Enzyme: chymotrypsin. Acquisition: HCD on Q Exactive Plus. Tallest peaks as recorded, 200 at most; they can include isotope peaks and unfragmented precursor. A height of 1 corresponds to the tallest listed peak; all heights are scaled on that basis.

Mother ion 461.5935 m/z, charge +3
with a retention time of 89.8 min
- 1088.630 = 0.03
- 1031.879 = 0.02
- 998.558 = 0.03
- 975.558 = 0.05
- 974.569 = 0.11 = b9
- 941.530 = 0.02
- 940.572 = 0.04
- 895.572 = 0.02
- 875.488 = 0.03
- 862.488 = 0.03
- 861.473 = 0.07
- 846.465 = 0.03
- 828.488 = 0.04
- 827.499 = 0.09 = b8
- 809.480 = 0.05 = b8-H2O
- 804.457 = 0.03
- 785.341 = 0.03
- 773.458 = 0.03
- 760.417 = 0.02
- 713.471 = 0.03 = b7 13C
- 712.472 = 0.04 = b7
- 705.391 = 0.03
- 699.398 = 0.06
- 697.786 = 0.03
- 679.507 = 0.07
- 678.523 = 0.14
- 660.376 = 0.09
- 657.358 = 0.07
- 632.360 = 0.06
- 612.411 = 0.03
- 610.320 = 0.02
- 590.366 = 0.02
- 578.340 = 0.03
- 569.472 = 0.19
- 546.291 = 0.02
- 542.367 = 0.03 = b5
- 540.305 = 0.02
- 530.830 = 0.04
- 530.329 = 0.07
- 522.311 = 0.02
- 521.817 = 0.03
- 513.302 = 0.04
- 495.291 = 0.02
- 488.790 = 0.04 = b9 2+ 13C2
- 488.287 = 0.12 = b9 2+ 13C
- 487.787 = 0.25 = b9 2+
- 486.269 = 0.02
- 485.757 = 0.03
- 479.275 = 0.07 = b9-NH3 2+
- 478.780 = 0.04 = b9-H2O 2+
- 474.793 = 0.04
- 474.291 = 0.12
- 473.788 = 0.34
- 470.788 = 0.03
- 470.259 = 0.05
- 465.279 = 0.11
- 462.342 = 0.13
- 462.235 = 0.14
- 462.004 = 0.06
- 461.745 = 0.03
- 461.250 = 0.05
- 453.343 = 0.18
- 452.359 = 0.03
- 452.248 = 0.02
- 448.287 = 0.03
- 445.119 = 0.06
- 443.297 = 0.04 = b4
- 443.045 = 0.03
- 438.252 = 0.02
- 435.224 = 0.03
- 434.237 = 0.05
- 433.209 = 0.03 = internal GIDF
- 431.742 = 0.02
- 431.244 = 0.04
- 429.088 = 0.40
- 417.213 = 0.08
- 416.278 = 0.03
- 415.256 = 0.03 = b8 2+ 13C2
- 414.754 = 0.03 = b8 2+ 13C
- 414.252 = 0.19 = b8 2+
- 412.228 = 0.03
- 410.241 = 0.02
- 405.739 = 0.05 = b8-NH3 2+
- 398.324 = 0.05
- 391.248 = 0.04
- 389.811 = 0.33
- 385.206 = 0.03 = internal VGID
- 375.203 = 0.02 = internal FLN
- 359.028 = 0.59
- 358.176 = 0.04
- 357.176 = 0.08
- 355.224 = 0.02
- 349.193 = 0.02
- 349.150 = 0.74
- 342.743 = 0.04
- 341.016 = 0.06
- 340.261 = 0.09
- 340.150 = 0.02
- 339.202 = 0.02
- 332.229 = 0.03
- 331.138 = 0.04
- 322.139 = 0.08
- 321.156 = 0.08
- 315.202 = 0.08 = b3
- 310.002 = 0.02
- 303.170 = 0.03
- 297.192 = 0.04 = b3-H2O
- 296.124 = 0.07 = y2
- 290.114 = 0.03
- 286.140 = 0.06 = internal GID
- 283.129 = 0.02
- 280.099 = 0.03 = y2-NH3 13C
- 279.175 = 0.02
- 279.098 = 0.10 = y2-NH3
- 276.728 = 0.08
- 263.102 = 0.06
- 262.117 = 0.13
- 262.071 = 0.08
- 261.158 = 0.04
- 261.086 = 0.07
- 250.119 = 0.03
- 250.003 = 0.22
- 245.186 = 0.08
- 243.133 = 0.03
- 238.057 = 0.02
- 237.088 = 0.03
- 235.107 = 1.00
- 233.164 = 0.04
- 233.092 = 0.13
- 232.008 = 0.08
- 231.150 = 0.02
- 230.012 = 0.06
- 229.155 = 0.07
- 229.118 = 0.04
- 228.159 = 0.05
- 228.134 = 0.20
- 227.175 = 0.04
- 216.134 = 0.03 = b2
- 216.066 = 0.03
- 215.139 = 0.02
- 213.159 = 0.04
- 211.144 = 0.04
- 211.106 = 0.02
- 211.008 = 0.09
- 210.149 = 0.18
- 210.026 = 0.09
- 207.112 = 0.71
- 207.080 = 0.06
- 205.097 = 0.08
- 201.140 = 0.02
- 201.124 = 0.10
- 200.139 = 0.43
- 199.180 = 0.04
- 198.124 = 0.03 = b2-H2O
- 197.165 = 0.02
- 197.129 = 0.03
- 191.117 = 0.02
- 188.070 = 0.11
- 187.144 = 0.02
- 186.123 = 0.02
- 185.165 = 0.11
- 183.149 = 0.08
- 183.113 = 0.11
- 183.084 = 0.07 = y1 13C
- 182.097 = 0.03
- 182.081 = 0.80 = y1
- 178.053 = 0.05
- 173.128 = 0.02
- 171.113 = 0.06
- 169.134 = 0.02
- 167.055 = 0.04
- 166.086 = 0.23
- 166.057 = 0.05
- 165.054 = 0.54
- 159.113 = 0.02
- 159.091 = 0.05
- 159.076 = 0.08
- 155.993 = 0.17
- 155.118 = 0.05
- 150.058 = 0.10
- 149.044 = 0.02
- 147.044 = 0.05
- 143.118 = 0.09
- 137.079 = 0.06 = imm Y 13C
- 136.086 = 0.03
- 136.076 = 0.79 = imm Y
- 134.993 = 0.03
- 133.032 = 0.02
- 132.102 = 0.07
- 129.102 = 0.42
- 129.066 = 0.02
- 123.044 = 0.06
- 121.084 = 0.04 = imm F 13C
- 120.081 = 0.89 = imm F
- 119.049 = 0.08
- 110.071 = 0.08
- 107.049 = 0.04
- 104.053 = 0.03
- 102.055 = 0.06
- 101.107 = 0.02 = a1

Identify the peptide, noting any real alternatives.
KSVKVGIDFLNY
Confidence: 99%

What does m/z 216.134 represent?
The peak at m/z 216.134 comes from b2, that is, the first 2 residues (KS), charge 1+.